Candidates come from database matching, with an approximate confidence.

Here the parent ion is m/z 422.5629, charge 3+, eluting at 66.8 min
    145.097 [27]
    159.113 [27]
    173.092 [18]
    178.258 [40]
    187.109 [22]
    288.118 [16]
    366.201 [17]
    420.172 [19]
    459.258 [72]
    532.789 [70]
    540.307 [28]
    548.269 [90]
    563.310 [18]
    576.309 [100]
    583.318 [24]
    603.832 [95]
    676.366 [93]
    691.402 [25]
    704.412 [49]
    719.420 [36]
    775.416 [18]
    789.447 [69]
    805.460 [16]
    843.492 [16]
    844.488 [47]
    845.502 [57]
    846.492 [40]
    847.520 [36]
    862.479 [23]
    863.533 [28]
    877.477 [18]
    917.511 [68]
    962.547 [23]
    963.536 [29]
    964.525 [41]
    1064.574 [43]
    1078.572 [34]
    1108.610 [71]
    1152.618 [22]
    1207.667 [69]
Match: TADDKKLQFSL
Confidence in the match: very strong, 99%
Mods: none | Chemical formula: C56H92N14O19 | Monoisotopic mass: 1264.6663 Da | Error: +0.4 ppm | Intensity explained: 50% | Observed mass: 1264.667 Da | Order not shown by the fragments: T1-A2
Marked peaks: c10++ at 576.309, c6+ at 676.366, c5+ at 548.269, c8++ at 459.258, c9++ at 532.789, c7+ at 789.447, c8+ at 917.511, c9+ at 1064.574, z6+ at 719.420, z7+ at 847.520, y7+ at 863.533, a2+ at 145.097, z8+ at 962.547, c4+ at 420.172, b2+ at 173.092, y3+ at 366.201, b3+ at 288.118

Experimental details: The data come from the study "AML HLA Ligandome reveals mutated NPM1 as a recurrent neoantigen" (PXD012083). The biological material was derived from Homo sapiens. Sample conditions: clinical group: acute myeloid leukemia; extract: HLA-bound peptides (immunoprecipitation). Enzyme field: none; sample not digested. The experiment used EThcD for fragmentation.